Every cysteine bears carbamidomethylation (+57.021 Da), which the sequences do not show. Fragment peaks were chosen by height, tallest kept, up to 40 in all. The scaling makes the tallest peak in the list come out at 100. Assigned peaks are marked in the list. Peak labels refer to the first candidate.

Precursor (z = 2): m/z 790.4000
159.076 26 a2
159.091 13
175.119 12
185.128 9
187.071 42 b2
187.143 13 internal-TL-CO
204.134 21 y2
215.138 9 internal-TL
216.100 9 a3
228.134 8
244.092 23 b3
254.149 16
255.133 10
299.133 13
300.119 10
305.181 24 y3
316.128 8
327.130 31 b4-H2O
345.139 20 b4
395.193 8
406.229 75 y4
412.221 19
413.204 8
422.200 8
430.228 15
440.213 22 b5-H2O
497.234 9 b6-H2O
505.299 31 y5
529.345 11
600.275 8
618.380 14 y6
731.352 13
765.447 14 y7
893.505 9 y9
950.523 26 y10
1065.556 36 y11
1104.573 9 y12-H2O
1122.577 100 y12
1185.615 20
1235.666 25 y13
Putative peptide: GEGTLGN[Deamidated]GGAFLVTTGK (prob. 99%)
Monoisotopic mass: 1578.7890 Da | Precursor error: -2.2 ppm | Matched intensity: 74% | Cleavages seen: 13 of 16 | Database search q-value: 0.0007 | From protein: Phosphoenolpyruvate carboxykinase (ATP) (pckA, Q5LVJ2) | Species: Ruegeria pomeroyi

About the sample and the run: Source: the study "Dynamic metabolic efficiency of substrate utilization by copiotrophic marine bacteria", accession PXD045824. Species in the dataset: Alteromonas macleodii and Ruegeria pomeroyi DSS-3. Sample conditions: strain: DSS-3; material: cells; medium: acetate. Digestion enzyme: trypsin. Measured on Orbitrap Fusion.